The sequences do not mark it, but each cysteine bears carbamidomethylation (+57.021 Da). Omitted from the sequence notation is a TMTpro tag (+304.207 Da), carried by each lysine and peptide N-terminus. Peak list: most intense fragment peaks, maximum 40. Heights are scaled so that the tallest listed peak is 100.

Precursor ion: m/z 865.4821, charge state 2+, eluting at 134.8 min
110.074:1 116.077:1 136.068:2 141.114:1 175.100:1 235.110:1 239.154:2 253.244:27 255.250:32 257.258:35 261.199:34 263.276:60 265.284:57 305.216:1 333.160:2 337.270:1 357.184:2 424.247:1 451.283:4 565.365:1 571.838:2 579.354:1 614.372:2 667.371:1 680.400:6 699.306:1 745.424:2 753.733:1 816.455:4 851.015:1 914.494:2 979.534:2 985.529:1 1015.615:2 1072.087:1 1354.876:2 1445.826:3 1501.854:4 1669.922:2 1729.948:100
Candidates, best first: {"FLDAYAMYK": "fairly high"}
PTMs: only the fixed ones
Elemental formula: C70[13C]14H126N12[15N]4O20S
Calculated monoisotopic mass: 1728.9406 Da
Mass error: +5.2 ppm
Bond coverage: 6 of 8
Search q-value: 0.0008
Measured neutral mass: 1728.950 Da
Stretches of unproven order: F1-L2, Y8-K9
Peak identities: tag ion 305.216, b2+ 565.365, y2+ 614.372, b3+ 680.400, y3+ 745.424, y4+ 816.455, b5+ 914.494, y5+ 979.534, b6+ 985.529, precursor+ 1729.948

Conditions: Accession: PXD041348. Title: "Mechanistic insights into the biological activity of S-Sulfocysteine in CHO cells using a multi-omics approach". This sample is of Cricetulus griseus origin. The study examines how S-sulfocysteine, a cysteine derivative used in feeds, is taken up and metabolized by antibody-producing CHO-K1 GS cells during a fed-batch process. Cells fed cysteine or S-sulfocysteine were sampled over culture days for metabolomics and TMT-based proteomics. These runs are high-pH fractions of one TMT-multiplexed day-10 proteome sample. Sample details: run type: fraction series; strain: CHO-K1 GS; material: cells; extract: tryptic peptides, high pH reversed-phase fraction; fraction: fraction 4. The proteins underwent trypsin digestion. Instrument used: timsTOF Pro.